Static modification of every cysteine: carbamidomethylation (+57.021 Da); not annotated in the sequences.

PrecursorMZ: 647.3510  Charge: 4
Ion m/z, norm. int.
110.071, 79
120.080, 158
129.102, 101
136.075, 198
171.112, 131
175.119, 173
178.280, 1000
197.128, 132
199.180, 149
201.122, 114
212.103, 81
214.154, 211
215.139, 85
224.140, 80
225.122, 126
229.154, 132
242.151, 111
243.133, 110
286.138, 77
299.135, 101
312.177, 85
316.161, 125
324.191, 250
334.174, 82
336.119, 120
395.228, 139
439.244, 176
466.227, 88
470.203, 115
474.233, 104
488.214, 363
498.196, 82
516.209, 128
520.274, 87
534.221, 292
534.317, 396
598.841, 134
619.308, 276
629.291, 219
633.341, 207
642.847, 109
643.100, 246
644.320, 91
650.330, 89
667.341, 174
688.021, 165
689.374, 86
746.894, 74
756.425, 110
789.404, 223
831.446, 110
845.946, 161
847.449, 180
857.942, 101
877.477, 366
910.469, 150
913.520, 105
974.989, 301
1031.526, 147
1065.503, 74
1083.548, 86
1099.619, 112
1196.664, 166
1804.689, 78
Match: QLVALLEELSAEHYLPIFAHHR
ID confidence: secure, 99%
Calculated mass: 2585.3754 Da
Precursor mass error: -0.2 ppm
Matched intensity: 40%
Backbone bonds with an ion: 12 of 21
Source protein: E3 ubiquitin-protein ligase LRSAM1 (LRSAM1, Q6UWE0)
Residues: 573-594
Protein's organism: Homo sapiens
Precursor neutral mass: 2585.375 Da
Fragment matches: 877.477 is y7, 974.989 is y16(2+), 324.191 is b3-17, 643.100 is prec-17(4+), 789.404 is y13(2+), 214.154 is a2, 136.075 is Y immonium, 439.244 is y7(2+), 667.341 is y5, 175.119 is y1, 688.021 is y17(3+), 845.946 is y14(2+), 120.080 is F immonium, 910.469 is y15(2+), 1031.526 is y17(2+), 395.228 is b4-17, 225.122 is y3(2+), 242.151 is b2, 642.847 is prec-18(4+), 650.330 is y16(3+), 520.274 is y4, 312.177 is y2, 334.174 is y5(2+), 224.140 is b2-18, 110.071 is H immonium

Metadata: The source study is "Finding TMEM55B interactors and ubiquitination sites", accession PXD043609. Source species: Homo sapiens. Experimental condition: strain: U2OS; material: cells; genotype: overexpression of TMEM55B-GFP; extract: GFP immunoprecipitation, gel bands. Digestion enzyme: trypsin. Spectra from Orbitrap Fusion Lumos, fragmentation method HCD.